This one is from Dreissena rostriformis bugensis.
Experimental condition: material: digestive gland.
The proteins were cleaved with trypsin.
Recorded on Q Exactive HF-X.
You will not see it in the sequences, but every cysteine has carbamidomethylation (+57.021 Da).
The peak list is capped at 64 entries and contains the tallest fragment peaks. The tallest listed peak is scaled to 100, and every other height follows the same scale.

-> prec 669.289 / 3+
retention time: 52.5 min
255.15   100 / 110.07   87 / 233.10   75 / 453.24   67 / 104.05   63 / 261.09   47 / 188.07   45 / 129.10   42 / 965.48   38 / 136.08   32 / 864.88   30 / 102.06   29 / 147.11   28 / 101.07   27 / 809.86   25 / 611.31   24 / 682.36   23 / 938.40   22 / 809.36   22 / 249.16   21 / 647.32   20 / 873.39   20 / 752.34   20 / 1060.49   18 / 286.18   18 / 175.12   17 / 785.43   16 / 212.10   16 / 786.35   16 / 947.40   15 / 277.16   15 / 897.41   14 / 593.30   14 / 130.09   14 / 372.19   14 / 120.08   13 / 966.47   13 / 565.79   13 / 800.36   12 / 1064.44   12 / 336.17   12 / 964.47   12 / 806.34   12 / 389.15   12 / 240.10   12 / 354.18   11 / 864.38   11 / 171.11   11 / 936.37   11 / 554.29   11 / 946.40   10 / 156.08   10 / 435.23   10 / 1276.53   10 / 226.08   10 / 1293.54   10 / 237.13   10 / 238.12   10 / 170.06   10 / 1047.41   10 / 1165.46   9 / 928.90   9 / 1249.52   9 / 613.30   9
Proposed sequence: MEQNYDREEEAGTPTHV
Estimated probability: 0.99
Not ruled out: none
Molecular formula: C82H124N24O33S | Calculated monoisotopic mass: 2004.8483 Da | Intensity explained: 58% | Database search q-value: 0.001 | Peptide ends: one end was not made by the enzyme | Order taken from the database: M1-E2, Y5-D6, R7-E10, P14-T15, H16-V17
Peak annotations: 255.15 is y2, 110.07 is immonium H, 233.10 is a2, 453.24 is y4, 104.05 is immonium M, 261.09 is b2, 136.08 is immonium Y, 864.88 is y15-NH3++, 102.06 is immonium E, 101.07 is immonium Q, 809.86 is y14++ 13C, 611.31 is y6, 682.36 is y7, 809.36 is y14++, 873.39 is y15++, 752.34 is y13++, 593.30 is y6-H2O, 800.36 is y14-H2O++, 336.17 is PTH internal, 389.15 is b3, 864.38 is y15-H2O++, 936.37 is b16-NH3++, 554.29 is y5, 435.23 is y4-H2O, 237.13 is y2-H2O, 928.90 is y16-H2O++, 613.30 is y11++